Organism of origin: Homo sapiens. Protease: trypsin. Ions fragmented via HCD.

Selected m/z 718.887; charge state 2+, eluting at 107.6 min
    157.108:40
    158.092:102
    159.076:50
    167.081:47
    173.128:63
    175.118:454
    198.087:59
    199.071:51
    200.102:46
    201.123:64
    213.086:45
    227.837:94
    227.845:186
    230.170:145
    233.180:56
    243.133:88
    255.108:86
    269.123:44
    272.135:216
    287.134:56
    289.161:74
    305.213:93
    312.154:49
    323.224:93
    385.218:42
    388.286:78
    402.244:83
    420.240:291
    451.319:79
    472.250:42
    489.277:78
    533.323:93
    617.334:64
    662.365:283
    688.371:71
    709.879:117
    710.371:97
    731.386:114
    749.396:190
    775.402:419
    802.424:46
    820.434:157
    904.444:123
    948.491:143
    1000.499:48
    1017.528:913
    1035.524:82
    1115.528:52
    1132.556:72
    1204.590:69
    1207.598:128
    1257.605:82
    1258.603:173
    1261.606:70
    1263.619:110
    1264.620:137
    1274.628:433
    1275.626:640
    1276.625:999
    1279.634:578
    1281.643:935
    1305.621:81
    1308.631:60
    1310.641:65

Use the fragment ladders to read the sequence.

The precursor has m/z 718.887 and charge 2+, which gives a neutral mass of 1435.759 Da.

y series | from C-terminus | start H2O + H+ (19.018):
y1 175.118: +156.100 = R
y2 289.161: +114.043 = N
y3 402.244: +113.083 = L/I
y4 489.277: +87.033 = S
y5 617.334: +128.057 = Q
y6 688.371: +71.037 = A
y7 775.402: +87.031 = S
y8 904.444: +129.042 = E
y9 1017.528: +113.084 = L/I
Mass difference, last y ion to MH+: 419.24 = D with the terminal +304.21

b ladder, read from the N-terminal end, beginning with a proton (1.007):
b1 420.240: +419.233 = D with the terminal +304.21
b2 533.323: +113.083 = L/I
b3 662.365: +129.042 = E
b4 749.396: +87.031 = S
b5 820.434: +71.038 = A
b6 948.491: +128.057 = Q
b7 1035.524: +87.033 = S
Remaining mass between the last b ion and MH+ - H2O: 383.23 = a gap, left open

The matching peptide is (+304.21)-DLESAQSLNR; 1435.759 Da is its calculated mass. Telling L from I takes more than these masses.

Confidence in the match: 0.99
Annotation: 157.108 [y1-H2O]; 158.092 [y1-NH3]; 159.076 [SA internal]; 173.128 [SL-CO internal]; 175.118 [y1]; 200.102 [AQ internal]; 201.123 [SL internal]; 243.133 [LE internal]; 269.123 [SAQ-H2O internal]; 272.135 [y2-NH3]; 287.134 [SAQ internal]; 289.161 [y2]; 305.213 [tag ion]; 385.218 [y3-NH3]; 402.244 [y3]; 420.240 [b1]; 472.250 [y4-NH3]; 489.277 [y4]; 533.323 [b2]; 617.334 [y5]; 662.365 [b3]; 688.371 [y6]; 709.879 [parent-H2O++]; 710.371 [parent-NH3++]; 731.386 [b4-H2O]; 749.396 [b4]; 775.402 [y7]; 802.424 [b5-H2O]; 820.434 [b5]; 904.444 [y8]; 948.491 [b6]; 1000.499 [y9-NH3]; 1017.528 [y9]; 1035.524 [b7]